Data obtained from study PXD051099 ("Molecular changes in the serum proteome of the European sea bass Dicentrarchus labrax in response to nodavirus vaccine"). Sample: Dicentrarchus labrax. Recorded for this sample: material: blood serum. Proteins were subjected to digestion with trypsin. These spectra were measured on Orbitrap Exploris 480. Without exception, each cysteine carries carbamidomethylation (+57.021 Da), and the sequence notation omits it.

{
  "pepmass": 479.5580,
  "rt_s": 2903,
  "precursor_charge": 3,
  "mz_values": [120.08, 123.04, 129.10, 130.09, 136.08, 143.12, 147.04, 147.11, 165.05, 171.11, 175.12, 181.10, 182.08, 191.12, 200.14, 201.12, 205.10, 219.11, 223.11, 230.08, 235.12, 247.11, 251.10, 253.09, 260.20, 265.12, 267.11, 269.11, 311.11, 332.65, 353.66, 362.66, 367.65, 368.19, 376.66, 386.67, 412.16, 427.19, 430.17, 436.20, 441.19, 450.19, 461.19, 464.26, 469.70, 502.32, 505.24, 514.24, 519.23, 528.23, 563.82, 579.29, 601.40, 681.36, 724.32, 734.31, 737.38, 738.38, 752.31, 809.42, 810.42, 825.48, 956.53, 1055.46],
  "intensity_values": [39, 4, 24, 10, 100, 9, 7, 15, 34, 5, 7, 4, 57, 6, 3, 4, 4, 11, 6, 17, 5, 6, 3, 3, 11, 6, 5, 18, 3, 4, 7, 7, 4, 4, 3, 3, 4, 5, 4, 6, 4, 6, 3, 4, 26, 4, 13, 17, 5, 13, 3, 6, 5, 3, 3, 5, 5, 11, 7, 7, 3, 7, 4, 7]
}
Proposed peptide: EYHQGHFGVISY
ID confidence: 0.99
Also possible: none found
Mods: none
Theoretical neutral mass: 1435.6521 Da
Mass error: +0.1 ppm
Matched intensity: 50%
Protein's organism: Dicentrarchus labrax
Measured neutral mass: 1435.652 Da
Specificity: one end was not made by the enzyme
Residues the ladder does not order: E1-H3, Q4-H6, G8-V9
Marked peaks: 182.08 [y1], 269.11 [y2], 430.17 [b3], 752.31 [b6], 376.66 [b6²⁺], 450.19 [b7²⁺], 1055.46 [b9], 528.23 [b9²⁺], 251.10 [y2-H2O], 412.16 [b3-H2O], 734.31 [b6-H2O], 367.65 [b6-H2O²⁺], 441.19 [b7-H2O²⁺], 469.70 [b8-H2O²⁺], 519.23 [b9-H2O²⁺], 265.12 [a2], 724.32 [a6], 201.12 [IS internal], 205.10 [FG internal], 120.08 [imm. F], 136.08 [imm. Y]